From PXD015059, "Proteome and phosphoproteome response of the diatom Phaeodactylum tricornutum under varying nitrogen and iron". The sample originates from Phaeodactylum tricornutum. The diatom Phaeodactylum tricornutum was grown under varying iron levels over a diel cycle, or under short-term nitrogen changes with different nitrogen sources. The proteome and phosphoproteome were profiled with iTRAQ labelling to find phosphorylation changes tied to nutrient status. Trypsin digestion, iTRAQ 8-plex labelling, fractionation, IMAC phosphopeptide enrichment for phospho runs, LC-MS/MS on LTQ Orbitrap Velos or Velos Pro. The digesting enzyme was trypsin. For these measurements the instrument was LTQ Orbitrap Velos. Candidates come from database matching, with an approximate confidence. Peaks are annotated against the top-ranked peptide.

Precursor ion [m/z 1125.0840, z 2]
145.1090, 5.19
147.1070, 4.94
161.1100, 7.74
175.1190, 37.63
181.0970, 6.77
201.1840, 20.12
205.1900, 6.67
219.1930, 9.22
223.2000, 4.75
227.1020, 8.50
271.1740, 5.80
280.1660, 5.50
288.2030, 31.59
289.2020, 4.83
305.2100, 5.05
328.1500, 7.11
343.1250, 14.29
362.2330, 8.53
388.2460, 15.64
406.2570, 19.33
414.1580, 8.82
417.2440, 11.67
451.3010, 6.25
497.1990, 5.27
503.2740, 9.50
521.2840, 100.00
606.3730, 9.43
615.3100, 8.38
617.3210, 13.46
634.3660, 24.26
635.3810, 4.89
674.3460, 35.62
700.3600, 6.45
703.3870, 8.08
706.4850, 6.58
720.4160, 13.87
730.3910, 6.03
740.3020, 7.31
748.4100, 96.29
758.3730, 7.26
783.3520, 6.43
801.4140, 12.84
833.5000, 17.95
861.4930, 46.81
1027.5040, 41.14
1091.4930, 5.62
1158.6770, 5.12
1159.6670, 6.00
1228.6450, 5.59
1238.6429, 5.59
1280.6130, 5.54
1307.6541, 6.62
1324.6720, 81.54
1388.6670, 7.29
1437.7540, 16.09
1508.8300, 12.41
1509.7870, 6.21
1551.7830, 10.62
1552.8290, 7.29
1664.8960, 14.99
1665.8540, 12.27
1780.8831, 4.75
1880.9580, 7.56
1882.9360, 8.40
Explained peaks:
mz,ion
175.1190,y1
288.2030,y2
417.2440,y3
617.3210,y5
1091.4930,y9
1388.6670,y12
406.2570,b1
521.2840,b2
634.3660,b3
748.4100,b4
861.4930,b5
271.1740,y2-17
700.3600,y6-64
1027.5040,y9-64
1324.6720,y12-64
1437.7540,y13-64
1551.7830,y14-64
503.2740,b2-18
730.3910,b4-18
606.3730,a3
720.4160,a4
833.5000,a5
227.1020,int. PE
328.1500,int. PET
305.2100,cleaved tag
Rank 1: [iTRAQ8plex]-TDLNLPTVPETM[Oxidation]AEEIR (confidence 0.99)
Formula: C89[13C]7H161N24[15N]O34S
Intensity explained: 65%
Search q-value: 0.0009
Precursor neutral mass: 2248.153 Da
Residues whose order the peaks leave open: P6-V8, P9-M12, A13-E14